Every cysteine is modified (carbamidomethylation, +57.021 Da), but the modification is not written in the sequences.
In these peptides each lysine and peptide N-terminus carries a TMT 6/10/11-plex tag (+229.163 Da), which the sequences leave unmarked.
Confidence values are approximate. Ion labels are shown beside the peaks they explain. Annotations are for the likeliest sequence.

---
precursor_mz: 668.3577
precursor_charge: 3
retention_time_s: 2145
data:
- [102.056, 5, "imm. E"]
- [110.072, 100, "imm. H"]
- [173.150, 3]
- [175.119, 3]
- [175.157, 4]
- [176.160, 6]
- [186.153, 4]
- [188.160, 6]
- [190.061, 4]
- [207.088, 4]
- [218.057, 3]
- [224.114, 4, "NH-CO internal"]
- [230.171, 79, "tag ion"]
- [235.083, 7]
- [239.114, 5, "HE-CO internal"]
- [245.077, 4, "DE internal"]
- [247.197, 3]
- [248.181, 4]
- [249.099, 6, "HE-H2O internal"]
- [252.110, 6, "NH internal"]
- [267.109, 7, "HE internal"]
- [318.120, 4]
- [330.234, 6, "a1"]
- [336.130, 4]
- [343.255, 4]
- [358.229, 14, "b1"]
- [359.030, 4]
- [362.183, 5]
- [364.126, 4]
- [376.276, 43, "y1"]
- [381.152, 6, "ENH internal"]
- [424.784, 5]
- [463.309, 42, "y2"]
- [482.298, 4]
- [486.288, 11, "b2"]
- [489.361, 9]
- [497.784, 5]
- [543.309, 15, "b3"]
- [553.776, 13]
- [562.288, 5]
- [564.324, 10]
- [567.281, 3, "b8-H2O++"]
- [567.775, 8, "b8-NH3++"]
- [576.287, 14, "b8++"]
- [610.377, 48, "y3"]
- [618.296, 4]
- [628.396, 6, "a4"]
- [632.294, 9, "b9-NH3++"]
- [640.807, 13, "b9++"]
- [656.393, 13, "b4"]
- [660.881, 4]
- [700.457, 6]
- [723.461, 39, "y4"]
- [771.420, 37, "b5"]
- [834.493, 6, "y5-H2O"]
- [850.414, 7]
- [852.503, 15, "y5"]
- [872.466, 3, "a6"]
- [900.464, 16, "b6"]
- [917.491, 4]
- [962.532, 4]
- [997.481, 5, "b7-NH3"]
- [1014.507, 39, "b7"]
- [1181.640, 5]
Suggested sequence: QQGLDENHELFSK
Reliability: 99%
Mods: only the fixed ones | Molecular formula: C82[13C]8H141N21[15N]2O28 | Theoretical neutral mass: 2002.0525 Da | Explained intensity: 80% | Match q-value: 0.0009 | Measured neutral mass: 2002.051 Da | Order not shown by the fragments: none

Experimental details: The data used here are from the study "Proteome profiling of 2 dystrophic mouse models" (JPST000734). Organism of origin: Mus musculus. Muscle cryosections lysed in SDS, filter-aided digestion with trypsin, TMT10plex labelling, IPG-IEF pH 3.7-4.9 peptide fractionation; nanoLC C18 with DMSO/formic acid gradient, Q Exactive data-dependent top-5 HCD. Sample conditions: strain: C57BL/6 background; material: tibialis anterior muscle; health: mixed: healthy and Duchenne muscular dystrophy models; time: 80 weeks of age; multiplexed genotypes: wild type, mdx, mdx52 (3 mice each); fraction: IEF fraction 58. The protein sample was treated with trypsin for digestion. Spectra from Q Exactive, fragmentation method HCD.